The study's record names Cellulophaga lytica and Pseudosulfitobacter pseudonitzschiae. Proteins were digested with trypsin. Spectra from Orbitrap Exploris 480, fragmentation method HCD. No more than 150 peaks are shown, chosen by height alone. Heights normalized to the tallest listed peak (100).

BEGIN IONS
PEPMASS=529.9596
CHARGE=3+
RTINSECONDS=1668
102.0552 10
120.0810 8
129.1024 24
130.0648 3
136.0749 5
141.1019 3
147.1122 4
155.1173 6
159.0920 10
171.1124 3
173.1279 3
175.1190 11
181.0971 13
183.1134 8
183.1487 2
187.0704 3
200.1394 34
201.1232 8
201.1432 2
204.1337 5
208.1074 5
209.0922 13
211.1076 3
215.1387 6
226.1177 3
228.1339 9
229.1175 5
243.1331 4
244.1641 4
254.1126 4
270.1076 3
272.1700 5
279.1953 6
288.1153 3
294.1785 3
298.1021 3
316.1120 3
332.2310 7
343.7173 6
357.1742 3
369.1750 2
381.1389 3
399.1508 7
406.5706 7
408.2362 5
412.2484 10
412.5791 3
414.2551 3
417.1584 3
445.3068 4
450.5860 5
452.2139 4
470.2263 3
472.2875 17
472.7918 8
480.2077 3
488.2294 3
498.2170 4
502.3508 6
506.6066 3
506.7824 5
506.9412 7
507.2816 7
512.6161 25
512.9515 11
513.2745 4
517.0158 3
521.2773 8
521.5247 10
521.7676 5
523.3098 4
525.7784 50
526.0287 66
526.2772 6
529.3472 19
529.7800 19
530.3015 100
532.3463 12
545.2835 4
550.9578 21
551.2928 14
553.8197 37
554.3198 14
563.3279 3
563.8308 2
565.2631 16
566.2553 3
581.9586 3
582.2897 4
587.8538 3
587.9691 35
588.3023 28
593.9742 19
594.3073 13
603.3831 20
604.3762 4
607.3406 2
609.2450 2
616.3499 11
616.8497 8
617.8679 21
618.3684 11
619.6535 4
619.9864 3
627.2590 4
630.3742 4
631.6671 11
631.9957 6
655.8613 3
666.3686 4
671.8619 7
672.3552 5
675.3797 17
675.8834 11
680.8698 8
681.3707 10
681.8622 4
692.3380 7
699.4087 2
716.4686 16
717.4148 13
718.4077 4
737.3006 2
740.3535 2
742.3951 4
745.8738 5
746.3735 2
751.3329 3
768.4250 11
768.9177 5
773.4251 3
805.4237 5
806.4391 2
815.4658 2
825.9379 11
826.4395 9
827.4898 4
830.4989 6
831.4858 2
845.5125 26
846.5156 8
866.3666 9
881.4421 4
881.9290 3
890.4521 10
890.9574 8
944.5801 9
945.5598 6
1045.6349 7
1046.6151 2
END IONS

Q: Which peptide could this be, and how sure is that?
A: NLEGETVELASLKGK, near certain

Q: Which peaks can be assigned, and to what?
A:
- 147.1122: y1
- 204.1337: y2
- 332.2310: y3
- 445.3068: y4
- 532.3463: y5
- 603.3831: y6
- 716.4686: y7
- 845.5125: y8
- 944.5801: y9
- 1045.6349: y10
- 523.3098: y10++
- 616.3499: y12++
- 680.8698: y13++
- 228.1339: b2
- 357.1742: b3
- 129.1024: y1-H2O
- 827.4898: y8-H2O
- 414.2551: y8-H2O++
- 607.3406: y12-H2O++
- 671.8619: y13-H2O++
- 672.3552: y13-NH3++
- 211.1076: b2-NH3
- 627.2590: b6-NH3
- 200.1394: a2
- 298.1021: int(EGE-H2O)
- 316.1120: int(EGE)
- 102.0552: Imm-E
- 201.1432: a2 isotope
- 616.8497: y12++ isotope
- 681.3707: y13++ isotope
- 846.5156: y8 isotope